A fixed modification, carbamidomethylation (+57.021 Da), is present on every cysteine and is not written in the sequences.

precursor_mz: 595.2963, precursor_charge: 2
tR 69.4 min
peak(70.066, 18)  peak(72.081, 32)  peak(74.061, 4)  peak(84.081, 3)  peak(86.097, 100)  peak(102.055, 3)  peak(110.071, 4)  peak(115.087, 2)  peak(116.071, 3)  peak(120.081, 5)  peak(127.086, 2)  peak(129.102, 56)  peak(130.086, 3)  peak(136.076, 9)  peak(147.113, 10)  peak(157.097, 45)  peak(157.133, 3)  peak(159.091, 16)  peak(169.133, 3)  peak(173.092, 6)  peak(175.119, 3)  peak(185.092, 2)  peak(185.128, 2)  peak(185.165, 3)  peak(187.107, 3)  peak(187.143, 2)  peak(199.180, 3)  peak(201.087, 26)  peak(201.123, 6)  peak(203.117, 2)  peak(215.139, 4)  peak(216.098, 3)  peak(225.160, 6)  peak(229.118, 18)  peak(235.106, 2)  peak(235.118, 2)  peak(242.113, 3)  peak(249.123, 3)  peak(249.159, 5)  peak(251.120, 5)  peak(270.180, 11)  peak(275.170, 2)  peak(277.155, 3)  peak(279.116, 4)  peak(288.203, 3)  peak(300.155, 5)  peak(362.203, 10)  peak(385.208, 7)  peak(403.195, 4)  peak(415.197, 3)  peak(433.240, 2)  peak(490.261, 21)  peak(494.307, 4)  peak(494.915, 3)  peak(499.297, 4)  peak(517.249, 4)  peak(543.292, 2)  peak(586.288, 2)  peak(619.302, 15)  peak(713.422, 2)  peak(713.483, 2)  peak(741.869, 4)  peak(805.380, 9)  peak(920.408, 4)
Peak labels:
- 147.113: y1+ +K
- 275.170: y2+ +Q
- 362.203: y3+ +S
- 433.240: y4+ +A
- 490.261: y5+ +G
- 619.302: y6+ +E
- 805.380: y7+ +W
- 403.195: y7++
- 920.408: y8+ +D
- 517.249: y9++ +L
- 157.097: b2+ +GV
- 270.180: b3+ +L
- 385.208: b4+ +D
- 130.086: y1-NH3+
- 129.102: a2+
- 586.288: p-H2O++
- 201.123: internal-LD-CO
- 216.098: internal-SQ
- 229.118: internal-LD
- 415.197: internal-LDW
- 72.081: immonium V
- 84.081: immonium K-NH3
- 86.097: immonium L/I
- 102.055: immonium E
- 159.091: immonium W
Peptide matches:
  GVLDWEGASQK (prob. 99%)
Chemical formula: C52H80N14O18 | Error: +0.5 ppm | Matched intensity: 70% | Taxon: Cryptococcus neoformans | Neutral mass: 1188.578 Da | Residues the ladder does not order: G1-V2

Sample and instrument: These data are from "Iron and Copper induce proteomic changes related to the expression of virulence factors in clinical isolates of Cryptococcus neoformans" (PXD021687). Sampled organism(s): Cryptococcus neoformans VNI. Conditions of this sample: strain: clinical isolate 2807 (VNI); material: cytoplasmic protein extract of yeast cells; medium: minimal medium. Digested with trypsin. What were the spectra measured on? Q Exactive HF.